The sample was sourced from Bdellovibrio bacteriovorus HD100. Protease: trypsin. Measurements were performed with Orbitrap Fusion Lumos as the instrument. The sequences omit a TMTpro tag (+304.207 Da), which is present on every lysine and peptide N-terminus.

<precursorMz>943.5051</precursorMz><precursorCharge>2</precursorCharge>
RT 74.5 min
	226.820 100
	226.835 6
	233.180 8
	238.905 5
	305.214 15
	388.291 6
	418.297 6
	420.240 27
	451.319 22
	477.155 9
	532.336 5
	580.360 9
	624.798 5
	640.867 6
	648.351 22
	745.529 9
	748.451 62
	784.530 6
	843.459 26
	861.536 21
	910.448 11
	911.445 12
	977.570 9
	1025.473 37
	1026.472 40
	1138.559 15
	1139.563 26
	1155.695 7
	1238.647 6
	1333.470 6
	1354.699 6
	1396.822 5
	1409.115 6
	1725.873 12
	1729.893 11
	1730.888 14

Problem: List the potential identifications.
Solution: DLDFDDLPAEK
Confidence in the match: 99%

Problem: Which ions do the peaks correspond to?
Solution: y4 at 748.451 | b6 iso1 at 1026.472 | b6 at 1025.473 | b1 at 420.240 | y1 at 451.319 | b3 at 648.351 | y5 at 861.536 | b7 at 1138.559 | whole tag at 305.214 | b5 iso1 at 911.445 | b5 at 910.448 | y2 at 580.360 | y8 at 1238.647

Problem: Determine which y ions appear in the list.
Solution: y1, y2, y4, y5 and y8.

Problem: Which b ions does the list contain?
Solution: b1, b3, b5, b6 and b7.